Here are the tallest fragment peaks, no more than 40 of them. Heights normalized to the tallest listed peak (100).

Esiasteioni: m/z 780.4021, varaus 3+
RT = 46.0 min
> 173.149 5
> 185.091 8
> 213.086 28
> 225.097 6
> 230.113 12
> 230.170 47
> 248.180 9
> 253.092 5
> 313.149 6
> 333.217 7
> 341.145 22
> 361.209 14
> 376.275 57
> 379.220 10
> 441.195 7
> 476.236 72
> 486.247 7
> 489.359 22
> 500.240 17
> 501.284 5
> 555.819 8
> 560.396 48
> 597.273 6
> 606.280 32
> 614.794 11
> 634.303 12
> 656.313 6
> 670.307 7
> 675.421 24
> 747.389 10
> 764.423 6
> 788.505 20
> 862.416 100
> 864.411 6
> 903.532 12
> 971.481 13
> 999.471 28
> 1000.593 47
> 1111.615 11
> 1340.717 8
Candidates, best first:
  (tmt)-MN(deam)GTLDHPDQPDLDAIK(tmt) (very strong)
Calculated monoisotopic mass: 2338.1881 Da | Precursor error: -1.5 ppm | Explained intensity: 89% | Organism: Homo sapiens | Order not fixed by the main ion series: G3-T4, P8-D9
Matched peaks: 862.416 = b6; 476.236 = b2; 376.275 = y1; 560.396 = y3; 230.170 = cleaved tag; 1000.593 = y7; 606.280 = b9^2; 213.086 = int PD; 999.471 = b7; 675.421 = y4; 341.145 = int PDQ; 489.359 = y2; 788.505 = y5; 500.240 = b7^2; 361.209 = b1; 971.481 = a7; 634.303 = b4; 903.532 = y6; 1111.615 = y8-NH3; 747.389 = b5; 1340.717 = y10; 185.091 = int PD-CO; 555.819 = y8-H2O^2; 441.195 = int PDLD; 333.217 = a1; 670.307 = b10^2; 225.097 = int DH-CO; 597.273 = b9-H2O^2; 253.092 = int DH

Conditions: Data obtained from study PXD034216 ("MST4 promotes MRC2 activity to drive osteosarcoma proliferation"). Organism: Homo sapiens. Experimental condition: strain: SaOS-2; material: osteosarcoma cells; tmt mix: MST4 overexpression and empty vector control, three replicates each. The proteins had been digested by trypsin. Measured on Orbitrap Fusion (HCD).